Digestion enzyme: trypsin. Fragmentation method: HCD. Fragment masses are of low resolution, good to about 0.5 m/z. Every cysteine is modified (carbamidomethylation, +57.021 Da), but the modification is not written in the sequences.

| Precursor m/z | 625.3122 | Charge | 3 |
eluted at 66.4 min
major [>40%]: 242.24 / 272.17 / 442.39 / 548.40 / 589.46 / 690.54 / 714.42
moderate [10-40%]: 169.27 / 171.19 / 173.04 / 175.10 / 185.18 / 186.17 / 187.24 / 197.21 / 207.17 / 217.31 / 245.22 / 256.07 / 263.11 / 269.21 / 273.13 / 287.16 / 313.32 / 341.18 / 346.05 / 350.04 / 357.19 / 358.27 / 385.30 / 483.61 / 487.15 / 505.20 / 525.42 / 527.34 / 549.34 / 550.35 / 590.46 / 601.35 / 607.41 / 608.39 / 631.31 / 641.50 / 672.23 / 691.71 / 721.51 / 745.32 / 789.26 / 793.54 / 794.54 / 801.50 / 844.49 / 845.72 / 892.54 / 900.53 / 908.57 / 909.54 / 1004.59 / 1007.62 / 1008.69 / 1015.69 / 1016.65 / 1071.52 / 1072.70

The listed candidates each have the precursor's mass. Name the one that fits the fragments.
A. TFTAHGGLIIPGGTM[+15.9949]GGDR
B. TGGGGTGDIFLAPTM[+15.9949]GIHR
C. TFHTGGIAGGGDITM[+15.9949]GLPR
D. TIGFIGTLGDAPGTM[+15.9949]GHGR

Answer: C
Compare the matched b and y ions: 4 for A, 3 for B, 14 for C and 9 for D.

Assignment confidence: 99%
Peak labels: y1 +R (175.10), y2 +P (272.17), y3 +L (385.30), y4 +G (442.39), y5 +M[+15.9949] (589.46), y6 +T (690.54), y6++ (346.05), b4 (487.15), b6 +GG (601.35), b7 +I (714.42), b12 (1071.52), y8-H2O (900.53), b16++ or y16++ (745.32), y5 13C (590.46), y6 13C (691.71)